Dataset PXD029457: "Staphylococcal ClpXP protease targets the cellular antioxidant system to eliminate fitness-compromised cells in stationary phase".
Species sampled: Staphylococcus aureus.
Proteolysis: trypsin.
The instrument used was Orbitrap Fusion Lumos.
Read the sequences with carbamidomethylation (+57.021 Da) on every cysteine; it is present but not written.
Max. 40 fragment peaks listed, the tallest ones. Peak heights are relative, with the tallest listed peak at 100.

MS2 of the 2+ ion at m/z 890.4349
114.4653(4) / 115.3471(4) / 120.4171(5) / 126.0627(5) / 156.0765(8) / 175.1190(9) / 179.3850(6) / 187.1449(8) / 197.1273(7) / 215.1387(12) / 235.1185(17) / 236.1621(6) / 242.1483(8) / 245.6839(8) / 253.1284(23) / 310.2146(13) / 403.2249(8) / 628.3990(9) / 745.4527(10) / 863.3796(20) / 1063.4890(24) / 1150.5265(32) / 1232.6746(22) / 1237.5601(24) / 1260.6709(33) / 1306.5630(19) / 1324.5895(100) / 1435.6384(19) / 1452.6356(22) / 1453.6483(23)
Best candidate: ITIQSSSSLSDEEIDR [99%]
Monoisotopic mass: 1778.8534 Da | Matched intensity: 68% | Backbone bonds with an ion: 9 of 15 | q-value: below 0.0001 | Precursor neutral mass: 1778.855 Da | Order taken from the database: I1-T2, S8-L9, S10-E13, I14-D15
Peak assignments:
114.4653(4) <?> / 115.3471(4) <?> / 120.4171(5) <?> / 126.0627(5) <?> / 156.0765(8) <?> / 175.1190(9) <y1> / 179.3850(6) <?> / 187.1449(8) <a2> / 197.1273(7) <b2-H2O> / 215.1387(12) <b2> / 235.1185(17) <?> / 236.1621(6) <?> / 242.1483(8) <internal IQ> / 245.6839(8) <?> / 253.1284(23) <?> / 310.2146(13) <b3-H2O> / 403.2249(8) <y3> / 628.3990(9) <?> / 745.4527(10) <?> / 863.3796(20) <y7> / 1063.4890(24) <y9> / 1150.5265(32) <y10> / 1232.6746(22) <?> / 1237.5601(24) <y11> / 1260.6709(33) <?> / 1306.5630(19) <y12-H2O> / 1324.5895(100) <y12> / 1435.6384(19) <y13-NH3> / 1452.6356(22) <y13> / 1453.6483(23) <y13 isotope>